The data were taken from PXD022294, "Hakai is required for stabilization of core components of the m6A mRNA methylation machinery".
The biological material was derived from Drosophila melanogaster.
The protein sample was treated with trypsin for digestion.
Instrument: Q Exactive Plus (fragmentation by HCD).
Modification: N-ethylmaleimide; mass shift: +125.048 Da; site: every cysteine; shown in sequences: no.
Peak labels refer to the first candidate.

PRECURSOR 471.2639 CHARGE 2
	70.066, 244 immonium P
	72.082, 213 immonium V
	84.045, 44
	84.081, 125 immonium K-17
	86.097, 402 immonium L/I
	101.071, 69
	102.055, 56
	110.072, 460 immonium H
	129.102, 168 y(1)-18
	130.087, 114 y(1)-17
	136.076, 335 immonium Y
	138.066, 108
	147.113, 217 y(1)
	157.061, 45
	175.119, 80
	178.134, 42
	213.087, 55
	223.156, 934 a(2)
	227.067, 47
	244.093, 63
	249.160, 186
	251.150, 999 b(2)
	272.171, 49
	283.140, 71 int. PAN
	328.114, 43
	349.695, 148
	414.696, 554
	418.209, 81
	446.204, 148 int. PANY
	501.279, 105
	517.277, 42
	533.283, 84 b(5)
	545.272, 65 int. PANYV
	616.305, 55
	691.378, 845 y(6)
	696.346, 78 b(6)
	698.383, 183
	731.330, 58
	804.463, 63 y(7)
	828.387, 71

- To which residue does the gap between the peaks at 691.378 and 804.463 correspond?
  Gap: 113.085 | Match: leucine or isoleucine (L/I) | Residue mass: 113.084

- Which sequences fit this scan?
  - HLPANYVK	0.99

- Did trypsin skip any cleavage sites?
  No, none.

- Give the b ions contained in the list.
  b2, b5 and b6.